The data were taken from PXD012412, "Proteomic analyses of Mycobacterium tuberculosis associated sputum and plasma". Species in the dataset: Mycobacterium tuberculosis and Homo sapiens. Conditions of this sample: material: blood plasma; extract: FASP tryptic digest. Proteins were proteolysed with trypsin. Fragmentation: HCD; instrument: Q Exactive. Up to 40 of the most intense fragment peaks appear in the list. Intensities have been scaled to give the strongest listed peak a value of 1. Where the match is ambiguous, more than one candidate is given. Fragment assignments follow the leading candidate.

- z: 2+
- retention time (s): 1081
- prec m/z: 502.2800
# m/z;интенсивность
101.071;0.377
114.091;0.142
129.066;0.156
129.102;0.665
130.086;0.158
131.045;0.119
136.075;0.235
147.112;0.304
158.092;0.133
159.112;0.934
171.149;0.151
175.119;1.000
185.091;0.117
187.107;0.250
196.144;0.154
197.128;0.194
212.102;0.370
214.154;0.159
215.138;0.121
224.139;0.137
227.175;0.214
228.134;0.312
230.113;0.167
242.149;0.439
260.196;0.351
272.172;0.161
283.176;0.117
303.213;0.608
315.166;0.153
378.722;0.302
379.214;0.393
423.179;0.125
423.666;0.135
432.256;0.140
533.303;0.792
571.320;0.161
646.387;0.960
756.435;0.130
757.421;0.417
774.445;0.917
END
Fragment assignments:
175.12 → y1 +R
303.21 → y2 +K
432.26 → y3 +E
533.30 → y4 +T
646.39 → y5 +L
774.45 → y6 +Q
131.05 → b1 +[Carbamyl]-S
230.11 → b2 +V
158.09 → y1-17
756.44 → y6-18
757.42 → y6-17
378.72 → y6-18(2+)
379.21 → y6-17(2+)
212.10 → b2-18
197.13 → int LT-18
214.15 → int QL-28
215.14 → int LT
228.13 → int VQ
242.15 → int QL
101.07 → imm Q
Top candidate: [Carbamyl]-SVQLTEKR (confidence 0.90)
Molecular formula: C41H74N14O15 | Calculated monoisotopic mass: 1002.5458 Da | Explained intensity: 63% | Cleavages seen: 7 of 7 | Protein: Complement C3 (C3, P01024) | Position in protein: 672-679